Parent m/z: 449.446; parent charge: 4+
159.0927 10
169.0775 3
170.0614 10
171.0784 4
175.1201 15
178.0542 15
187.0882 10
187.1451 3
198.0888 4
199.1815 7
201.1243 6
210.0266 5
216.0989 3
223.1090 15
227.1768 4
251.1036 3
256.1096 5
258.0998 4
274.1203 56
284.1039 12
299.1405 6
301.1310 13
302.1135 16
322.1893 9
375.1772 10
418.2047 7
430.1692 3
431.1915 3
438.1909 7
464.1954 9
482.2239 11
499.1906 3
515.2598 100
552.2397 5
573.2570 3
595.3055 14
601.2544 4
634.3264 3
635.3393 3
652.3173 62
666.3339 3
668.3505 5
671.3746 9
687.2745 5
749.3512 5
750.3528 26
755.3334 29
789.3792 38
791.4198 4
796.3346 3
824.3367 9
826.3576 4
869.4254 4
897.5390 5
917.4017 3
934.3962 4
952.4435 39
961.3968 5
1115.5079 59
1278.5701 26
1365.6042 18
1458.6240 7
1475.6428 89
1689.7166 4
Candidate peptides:
#1 DWQSYYYHHPQDR (very strong, 98%)
Modified residues: none; Molecular formula: C82H103N23O24; Monoisotopic mass: 1793.7546 Da; Backbone bonds with an ion: 10 of 12; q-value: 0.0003; From protein: Heterogeneous nuclear ribonucleoprotein U-like protein 2 (HNRNPUL2, Q1KMD3); Position in protein: 721-733; Protein's organism: Homo sapiens; Neutral mass: 1793.755 Da; Order not shown by the fragments: D1-W2, Q11-D12
Assignments:
175.1201 → y1
418.2047 → y3
515.2598 → y4
652.3173 → y5
789.3792 → y6
952.4435 → y7
1115.5079 → y8
1278.5701 → y9
1365.6042 → y10
302.1135 → b2
1475.6428 → y11-H2O
284.1039 → b2-H2O
499.1906 → b4-H2O
274.1203 → a2
198.0888 → int QS-H2O
216.0989 → int QS
223.1090 → int SY-CO
251.1036 → int SY
301.1310 → int YH
438.1909 → int YHH
464.1954 → int YYH
601.2544 → int YYHH
159.0927 → Imm-W

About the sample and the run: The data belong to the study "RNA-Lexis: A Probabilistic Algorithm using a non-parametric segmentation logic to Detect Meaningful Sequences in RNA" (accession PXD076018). Species: Homo sapiens. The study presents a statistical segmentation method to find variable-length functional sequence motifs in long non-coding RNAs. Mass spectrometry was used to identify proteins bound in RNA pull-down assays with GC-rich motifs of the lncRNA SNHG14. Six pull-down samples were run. Proteins were subjected to digestion with trypsin. Measurements were performed with Orbitrap Exploris 480 as the instrument. Fragments with a clear isotope pattern were recalculated as singly charged ions.